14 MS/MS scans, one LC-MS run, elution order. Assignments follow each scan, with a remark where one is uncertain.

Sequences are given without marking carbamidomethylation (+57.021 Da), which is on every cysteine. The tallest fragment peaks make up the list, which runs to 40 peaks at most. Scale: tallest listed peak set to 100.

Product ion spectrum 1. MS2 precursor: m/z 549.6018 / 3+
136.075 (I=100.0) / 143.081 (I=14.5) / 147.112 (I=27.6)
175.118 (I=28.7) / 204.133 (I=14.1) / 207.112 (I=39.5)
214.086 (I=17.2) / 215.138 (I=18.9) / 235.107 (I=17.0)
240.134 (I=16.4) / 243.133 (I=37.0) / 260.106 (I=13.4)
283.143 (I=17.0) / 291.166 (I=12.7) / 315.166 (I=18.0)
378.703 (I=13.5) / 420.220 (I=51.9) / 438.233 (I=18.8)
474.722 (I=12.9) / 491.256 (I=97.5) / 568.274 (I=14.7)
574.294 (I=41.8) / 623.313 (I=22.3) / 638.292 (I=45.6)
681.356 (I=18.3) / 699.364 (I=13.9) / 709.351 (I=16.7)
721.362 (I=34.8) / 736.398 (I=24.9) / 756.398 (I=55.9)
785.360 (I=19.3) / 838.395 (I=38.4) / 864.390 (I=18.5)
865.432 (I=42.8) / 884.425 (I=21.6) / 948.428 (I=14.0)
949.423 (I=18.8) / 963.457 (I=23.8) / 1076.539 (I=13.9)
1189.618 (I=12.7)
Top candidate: no peptide assigned

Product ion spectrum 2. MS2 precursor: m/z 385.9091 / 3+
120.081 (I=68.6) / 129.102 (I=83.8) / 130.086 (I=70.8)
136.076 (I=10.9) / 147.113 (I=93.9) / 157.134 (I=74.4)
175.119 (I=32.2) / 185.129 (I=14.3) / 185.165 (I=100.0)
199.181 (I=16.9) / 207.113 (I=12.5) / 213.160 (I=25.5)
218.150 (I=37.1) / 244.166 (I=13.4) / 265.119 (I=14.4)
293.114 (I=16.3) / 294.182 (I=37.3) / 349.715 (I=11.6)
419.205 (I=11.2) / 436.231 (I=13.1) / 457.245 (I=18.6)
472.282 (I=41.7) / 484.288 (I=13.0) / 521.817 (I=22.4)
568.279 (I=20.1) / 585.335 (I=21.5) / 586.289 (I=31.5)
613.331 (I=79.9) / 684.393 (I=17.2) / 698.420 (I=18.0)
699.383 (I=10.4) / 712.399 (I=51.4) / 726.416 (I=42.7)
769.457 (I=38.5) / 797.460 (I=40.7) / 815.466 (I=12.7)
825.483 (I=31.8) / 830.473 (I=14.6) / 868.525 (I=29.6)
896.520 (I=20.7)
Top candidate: RNKSVNIVPK isolated at M+1
Certainty: possible
Lower-ranked matches: IANEKRLLAK - unlikely
More than one sequence is compatible with the scan.
Interpreted peaks for the leading candidate: 129.102 y1-H2O+; 130.086 y1-NH3+; 147.113 y1+; 244.166 y2+; 585.335 b5+; 699.383 b6+

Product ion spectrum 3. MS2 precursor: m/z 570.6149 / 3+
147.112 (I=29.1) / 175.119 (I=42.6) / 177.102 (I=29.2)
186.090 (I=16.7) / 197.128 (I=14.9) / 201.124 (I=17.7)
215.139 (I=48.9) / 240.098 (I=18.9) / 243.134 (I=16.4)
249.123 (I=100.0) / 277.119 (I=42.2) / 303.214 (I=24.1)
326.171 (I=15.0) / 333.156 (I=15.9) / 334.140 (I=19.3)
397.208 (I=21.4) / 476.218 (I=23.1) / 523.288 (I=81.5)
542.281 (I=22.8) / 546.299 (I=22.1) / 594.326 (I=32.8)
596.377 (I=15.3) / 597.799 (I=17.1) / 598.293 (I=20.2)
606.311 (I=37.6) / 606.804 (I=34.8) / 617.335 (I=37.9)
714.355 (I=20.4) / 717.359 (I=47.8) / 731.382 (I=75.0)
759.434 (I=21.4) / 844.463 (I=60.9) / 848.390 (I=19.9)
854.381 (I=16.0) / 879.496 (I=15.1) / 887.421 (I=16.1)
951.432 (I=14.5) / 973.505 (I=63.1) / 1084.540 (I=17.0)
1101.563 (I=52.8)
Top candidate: no confident match

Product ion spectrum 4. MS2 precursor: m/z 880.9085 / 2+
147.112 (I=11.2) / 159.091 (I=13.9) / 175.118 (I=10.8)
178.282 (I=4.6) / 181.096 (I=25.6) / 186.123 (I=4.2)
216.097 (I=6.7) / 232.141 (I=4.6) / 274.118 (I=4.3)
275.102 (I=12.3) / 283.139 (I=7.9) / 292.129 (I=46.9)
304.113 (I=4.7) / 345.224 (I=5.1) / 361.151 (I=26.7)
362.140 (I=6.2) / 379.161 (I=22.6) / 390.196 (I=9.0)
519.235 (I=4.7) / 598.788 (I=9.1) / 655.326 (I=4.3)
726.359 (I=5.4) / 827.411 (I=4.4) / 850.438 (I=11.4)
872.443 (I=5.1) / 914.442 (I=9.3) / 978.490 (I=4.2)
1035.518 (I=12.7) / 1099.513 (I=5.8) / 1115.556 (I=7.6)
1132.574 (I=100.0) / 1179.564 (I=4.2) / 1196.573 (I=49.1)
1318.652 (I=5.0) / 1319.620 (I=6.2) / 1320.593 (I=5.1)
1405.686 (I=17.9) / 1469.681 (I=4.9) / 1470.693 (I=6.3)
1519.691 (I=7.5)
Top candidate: none found

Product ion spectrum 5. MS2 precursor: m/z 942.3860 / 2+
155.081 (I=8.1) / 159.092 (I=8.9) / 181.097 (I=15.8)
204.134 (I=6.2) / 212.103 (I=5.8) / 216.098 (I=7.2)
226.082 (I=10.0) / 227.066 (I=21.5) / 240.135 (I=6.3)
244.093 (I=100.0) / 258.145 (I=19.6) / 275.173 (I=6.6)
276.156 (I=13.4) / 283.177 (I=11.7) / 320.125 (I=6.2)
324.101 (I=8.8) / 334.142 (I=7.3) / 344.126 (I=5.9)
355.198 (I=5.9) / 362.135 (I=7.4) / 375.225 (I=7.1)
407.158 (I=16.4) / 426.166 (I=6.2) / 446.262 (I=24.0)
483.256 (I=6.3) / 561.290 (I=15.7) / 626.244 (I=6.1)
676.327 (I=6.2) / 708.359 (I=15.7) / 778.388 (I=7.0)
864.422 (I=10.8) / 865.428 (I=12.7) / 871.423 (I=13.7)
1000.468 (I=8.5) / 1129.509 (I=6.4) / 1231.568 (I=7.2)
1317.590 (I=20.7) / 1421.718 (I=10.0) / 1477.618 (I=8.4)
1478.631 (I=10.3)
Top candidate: DQYCSTEQ[Deamidated]YFDAVEK
Certainty: confident
Molecular formula: C81H114N18O32S; Share of listed intensity explained: 68%; Backbone bonds with an ion: 11 of 14
Interpreted peaks: 216.098 a2+; 226.082 b2-H2O+; 227.066 b2-NH3+; 244.093 b2+; 258.145 y2-H2O+; 276.156 y2+; 324.101 int YC; 334.142 int FDA; 375.225 y3+; 407.158 b3+; 426.166 int YFD; 446.262 y4+; 561.290 y5+; 708.359 y6+; 871.423 y7+; 1000.468 y8+; 1129.509 y9+; 1317.590 y11+; 1477.618 y12+; 1478.631 y12+ M+1

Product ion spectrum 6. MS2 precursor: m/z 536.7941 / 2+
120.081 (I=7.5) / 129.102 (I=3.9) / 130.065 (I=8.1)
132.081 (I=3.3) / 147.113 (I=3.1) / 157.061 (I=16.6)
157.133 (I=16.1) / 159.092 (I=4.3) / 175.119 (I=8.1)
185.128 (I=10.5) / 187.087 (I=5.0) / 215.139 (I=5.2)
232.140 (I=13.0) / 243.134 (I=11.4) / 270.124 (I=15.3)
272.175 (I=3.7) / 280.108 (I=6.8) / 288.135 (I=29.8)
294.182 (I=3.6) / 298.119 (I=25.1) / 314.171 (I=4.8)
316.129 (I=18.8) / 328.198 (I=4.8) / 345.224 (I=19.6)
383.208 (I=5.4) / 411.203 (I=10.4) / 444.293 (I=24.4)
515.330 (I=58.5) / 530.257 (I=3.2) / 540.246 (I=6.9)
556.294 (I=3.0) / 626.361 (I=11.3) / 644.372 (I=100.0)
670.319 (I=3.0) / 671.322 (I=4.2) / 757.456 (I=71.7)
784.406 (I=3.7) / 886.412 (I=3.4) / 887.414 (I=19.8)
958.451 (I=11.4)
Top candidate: EWIEAVLGR
Certainty: confident
Molecular formula: C49H77N13O14; Share of listed intensity explained: 73%; Backbone bonds with an ion: 7 of 8
Interpreted peaks: 159.092 Imm-W; 175.119 y1+; 215.139 int IE-CO; 232.140 y2+; 243.134 int IE; 288.135 a2+; 298.119 b2-H2O+; 314.171 int IEA; 316.129 b2+; 328.198 y3-NH3+; 345.224 y3+; 411.203 b3-H2O+; 444.293 y4+; 515.330 y5+; 540.246 b4-H2O+; 626.361 y6-H2O+; 644.372 y6+; 757.456 y7+

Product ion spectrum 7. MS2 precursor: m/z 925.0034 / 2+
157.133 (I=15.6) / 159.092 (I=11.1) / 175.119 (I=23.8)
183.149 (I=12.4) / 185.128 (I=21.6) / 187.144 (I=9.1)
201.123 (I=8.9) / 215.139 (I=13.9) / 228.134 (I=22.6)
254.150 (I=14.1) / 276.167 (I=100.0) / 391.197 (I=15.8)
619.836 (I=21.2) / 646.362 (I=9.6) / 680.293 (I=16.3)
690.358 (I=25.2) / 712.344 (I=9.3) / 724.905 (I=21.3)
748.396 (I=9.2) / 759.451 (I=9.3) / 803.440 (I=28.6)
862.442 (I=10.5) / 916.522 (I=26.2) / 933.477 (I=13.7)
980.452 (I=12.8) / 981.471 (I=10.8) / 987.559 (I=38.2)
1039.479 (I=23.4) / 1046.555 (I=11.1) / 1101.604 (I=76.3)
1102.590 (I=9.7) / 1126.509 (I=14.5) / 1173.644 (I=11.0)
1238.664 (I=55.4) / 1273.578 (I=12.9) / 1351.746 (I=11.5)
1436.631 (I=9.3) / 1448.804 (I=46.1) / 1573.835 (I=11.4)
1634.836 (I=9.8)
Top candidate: VTGE[Methyl]PLHNAIIWLDTR
Certainty: possible
Interpreted peaks: 157.133 int AI-CO; 159.092 Imm-W; 175.119 y1+; 185.128 int AI; 201.123 b2+; 276.167 y2+; 391.197 y3+; 619.836 y10++; 646.362 int PLHNAI; 690.358 y5+; 724.905 y12++; 748.396 b7+; 803.440 y6+; 862.442 b8+; 916.522 y7+; 933.477 b9+; 987.559 y8+; 1046.555 b10+; 1101.604 y9+; 1238.664 y10+; 1351.746 y11+; 1448.804 y12+; 1573.835 b14+

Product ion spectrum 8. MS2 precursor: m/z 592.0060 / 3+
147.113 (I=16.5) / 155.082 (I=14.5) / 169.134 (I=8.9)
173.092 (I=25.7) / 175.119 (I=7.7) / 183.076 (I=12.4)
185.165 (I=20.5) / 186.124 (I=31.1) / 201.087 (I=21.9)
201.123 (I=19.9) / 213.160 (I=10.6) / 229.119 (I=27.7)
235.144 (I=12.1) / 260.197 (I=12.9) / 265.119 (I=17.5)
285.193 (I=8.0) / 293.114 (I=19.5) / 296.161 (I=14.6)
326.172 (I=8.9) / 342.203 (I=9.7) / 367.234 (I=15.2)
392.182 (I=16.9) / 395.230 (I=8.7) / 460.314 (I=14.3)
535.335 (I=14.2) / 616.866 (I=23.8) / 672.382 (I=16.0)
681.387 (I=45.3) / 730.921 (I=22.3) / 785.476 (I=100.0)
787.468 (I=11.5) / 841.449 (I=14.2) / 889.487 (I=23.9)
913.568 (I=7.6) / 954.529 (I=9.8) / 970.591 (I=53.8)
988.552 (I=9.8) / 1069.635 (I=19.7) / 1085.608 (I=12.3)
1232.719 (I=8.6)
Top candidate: EALVEYVGKPLDSLLK
Certainty: confident
Molecular formula: C82H136N18O25; Share of listed intensity explained: 81%; Backbone bonds with an ion: 11 of 15
Interpreted peaks: 147.113 y1+; 173.092 a2+; 183.076 b2-H2O+; 185.165 int LV-CO; 186.124 int GK; 201.087 b2+; 201.123 int SL; 213.160 int LV; 229.119 int VE; 260.197 y2+; 265.119 int EY-CO; 285.193 int VGK; 293.114 int EY; 296.161 b3-H2O+; 326.172 int PLD; 342.203 int LVE; 392.182 int VEY; 395.230 b4-H2O+; 460.314 y4+; 535.335 y10++; 616.866 y11++; 672.382 y12-H2O++; 681.387 y12++; 730.921 y13++; 785.476 y7+; 787.468 y14++; 913.568 y8+; 970.591 y9+; 1232.719 y11+

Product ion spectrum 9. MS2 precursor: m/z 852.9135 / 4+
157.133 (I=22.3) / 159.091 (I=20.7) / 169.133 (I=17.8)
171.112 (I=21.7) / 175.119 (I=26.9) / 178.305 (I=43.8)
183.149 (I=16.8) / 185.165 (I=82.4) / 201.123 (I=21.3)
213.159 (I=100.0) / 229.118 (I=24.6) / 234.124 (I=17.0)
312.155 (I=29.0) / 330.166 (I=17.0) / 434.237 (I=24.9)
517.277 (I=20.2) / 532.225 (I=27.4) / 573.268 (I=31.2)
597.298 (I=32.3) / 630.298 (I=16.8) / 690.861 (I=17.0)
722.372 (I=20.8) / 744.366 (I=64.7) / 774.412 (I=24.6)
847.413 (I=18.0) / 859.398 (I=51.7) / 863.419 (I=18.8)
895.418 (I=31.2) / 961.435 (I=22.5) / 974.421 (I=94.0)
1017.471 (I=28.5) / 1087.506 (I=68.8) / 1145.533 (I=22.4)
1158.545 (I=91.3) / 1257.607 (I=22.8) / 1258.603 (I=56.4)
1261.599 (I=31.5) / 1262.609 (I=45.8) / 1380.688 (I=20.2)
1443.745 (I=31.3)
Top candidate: LVMPGGIDTHTHMQLPFMGTVAVDDFYTGTR isolated at M+1
Certainty: probable
Molecular formula: C151H231N39O45S3; Share of listed intensity explained: 41%; Backbone bonds with an ion: 8 of 30
Interpreted peaks: 175.119 y1+; 185.165 a2+; 213.159 b2+; 312.155 int IDT-H2O; 330.166 int IDT; 434.237 y4+; 597.298 y5+; 744.366 y6+; 859.398 y7+; 974.421 y8+; 1262.609 y22++

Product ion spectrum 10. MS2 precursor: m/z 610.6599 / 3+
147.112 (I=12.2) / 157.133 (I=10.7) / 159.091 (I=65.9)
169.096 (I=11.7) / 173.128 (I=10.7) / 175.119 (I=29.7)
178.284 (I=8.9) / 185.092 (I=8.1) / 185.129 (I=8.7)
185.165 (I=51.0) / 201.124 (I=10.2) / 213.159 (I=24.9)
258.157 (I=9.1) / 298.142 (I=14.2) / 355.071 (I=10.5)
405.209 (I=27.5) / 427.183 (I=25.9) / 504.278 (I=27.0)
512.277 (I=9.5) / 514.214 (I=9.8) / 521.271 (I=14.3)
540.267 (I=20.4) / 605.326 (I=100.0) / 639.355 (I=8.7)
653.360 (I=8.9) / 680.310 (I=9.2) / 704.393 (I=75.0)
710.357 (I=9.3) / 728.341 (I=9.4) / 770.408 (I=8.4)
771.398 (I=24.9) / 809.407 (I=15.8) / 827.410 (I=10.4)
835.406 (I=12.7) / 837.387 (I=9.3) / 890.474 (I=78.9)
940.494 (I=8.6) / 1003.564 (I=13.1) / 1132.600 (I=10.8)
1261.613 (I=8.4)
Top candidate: no reliable match

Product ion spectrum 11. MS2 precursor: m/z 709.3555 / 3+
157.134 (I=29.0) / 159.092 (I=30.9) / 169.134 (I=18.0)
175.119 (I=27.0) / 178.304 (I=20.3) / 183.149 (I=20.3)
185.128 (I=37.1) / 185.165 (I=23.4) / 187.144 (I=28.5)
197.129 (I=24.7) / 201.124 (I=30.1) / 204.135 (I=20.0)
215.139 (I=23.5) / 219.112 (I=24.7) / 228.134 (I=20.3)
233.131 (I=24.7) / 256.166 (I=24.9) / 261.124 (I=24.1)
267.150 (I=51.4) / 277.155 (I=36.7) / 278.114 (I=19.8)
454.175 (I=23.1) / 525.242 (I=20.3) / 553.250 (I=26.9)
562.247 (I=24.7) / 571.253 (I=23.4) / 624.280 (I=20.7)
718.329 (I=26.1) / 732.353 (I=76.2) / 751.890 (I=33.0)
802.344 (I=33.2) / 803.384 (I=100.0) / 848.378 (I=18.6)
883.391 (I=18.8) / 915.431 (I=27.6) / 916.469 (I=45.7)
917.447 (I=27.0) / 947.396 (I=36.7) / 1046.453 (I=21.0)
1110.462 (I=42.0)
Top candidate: FFPYYTYNILAGLDNEGK isolated at M+1
Certainty: probable
Molecular formula: C102H141N21O29; Share of listed intensity explained: 33%; Backbone bonds with an ion: 6 of 17
Interpreted peaks: 204.135 y2+; 267.150 a2+; 562.247 y5+; 571.253 int FPYY; 718.329 b5+; 732.353 y7+; 802.344 int PYYTYN; 803.384 y8+; 916.469 y9+

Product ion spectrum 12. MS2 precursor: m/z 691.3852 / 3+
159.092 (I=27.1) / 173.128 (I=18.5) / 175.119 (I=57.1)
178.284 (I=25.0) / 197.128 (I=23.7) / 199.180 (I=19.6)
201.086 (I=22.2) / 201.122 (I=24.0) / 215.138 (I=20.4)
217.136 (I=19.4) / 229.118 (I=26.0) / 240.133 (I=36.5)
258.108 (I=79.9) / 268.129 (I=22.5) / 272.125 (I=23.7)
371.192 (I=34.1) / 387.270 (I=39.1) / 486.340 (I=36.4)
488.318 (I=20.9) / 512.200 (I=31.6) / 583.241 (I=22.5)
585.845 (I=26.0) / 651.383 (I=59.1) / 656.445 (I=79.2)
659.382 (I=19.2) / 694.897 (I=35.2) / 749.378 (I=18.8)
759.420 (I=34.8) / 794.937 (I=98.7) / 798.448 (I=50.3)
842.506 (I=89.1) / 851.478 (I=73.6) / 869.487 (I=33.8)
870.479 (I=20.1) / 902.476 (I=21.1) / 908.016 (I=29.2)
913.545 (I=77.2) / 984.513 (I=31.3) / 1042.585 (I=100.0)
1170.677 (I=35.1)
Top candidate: no reliable match

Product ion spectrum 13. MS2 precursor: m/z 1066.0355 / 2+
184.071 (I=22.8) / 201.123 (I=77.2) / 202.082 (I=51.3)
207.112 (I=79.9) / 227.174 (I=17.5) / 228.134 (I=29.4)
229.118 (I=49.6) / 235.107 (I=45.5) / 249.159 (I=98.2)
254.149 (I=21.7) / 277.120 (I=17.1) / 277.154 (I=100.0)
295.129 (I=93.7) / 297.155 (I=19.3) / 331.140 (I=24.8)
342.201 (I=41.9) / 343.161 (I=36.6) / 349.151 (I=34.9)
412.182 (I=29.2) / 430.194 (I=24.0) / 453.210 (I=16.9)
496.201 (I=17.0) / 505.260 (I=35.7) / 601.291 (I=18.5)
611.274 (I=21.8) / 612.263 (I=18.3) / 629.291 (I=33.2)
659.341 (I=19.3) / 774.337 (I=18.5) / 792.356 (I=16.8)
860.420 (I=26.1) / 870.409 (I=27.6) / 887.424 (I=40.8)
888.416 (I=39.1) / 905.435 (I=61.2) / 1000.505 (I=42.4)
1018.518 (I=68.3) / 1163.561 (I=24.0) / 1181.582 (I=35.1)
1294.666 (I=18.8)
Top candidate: LYLGTEGGNIYLLDINSFE
Certainty: probable
Molecular formula: C98H147N21O32; Share of listed intensity explained: 80%; Backbone bonds with an ion: 7 of 18
Interpreted peaks: 184.071 int NS-H2O; 201.123 int LD-CO; 202.082 int NS; 207.112 int SF-CO; 227.174 int LL; 228.134 int NI; 229.118 int LD; 235.107 int SF; 249.159 a2+; 277.120 y2-H2O+; 277.154 b2+; 295.129 y2+; 331.140 int NSF-H2O; 342.201 int LLD; 343.161 int DIN; 349.151 int NSF; 430.194 int DINS; 496.201 y4+; 659.341 b6-H2O+; 887.424 b9-H2O+; 888.416 b9-NH3+; 905.435 b9+; 1000.505 b10-H2O+; 1018.518 b10+; 1163.561 b11-H2O+; 1181.582 b11+; 1294.666 b12+

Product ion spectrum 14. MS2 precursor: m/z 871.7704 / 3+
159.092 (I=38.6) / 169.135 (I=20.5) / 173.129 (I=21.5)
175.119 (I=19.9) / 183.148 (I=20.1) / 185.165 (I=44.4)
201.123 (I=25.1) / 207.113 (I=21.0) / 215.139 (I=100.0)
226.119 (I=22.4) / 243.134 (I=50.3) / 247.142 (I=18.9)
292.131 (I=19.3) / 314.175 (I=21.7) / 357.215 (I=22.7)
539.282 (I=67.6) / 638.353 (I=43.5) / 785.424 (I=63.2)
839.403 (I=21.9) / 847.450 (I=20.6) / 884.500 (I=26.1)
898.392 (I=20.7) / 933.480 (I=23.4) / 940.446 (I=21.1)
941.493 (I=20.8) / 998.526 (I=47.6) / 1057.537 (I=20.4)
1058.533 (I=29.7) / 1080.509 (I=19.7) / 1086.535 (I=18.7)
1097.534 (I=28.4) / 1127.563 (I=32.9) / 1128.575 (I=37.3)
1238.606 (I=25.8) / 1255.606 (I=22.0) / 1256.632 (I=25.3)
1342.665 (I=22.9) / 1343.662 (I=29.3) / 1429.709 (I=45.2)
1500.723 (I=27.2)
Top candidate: GVN[Deamidated]EAELREIASSQENVFVSASFK isolated at M+1
Certainty: likely
Lower-ranked matches: GVNEAELREIASSQENVFVSASFK isolated at M+2 - unlikely
A deamidated peptide is hard to tell from a heavier isotope of the unmodified one.
Interpreted peaks for the leading candidate: 539.282 y5+; 638.353 y6+; 785.424 y7+; 884.500 y8+; 998.526 y9+; 1127.563 y10+; 1128.575 y10+ M+1; 1238.606 y11-NH3+; 1342.665 y12+; 1343.662 y12+ M+1; 1429.709 y13+; 1500.723 y14+

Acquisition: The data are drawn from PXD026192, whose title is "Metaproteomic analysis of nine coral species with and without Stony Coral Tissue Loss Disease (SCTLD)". The sample: organism: Meandrina meandrites; material: coral nubbin (tissue with skeleton). Proteolytic enzyme: trypsin. Mass spectrometer used: Orbitrap Fusion Lumos.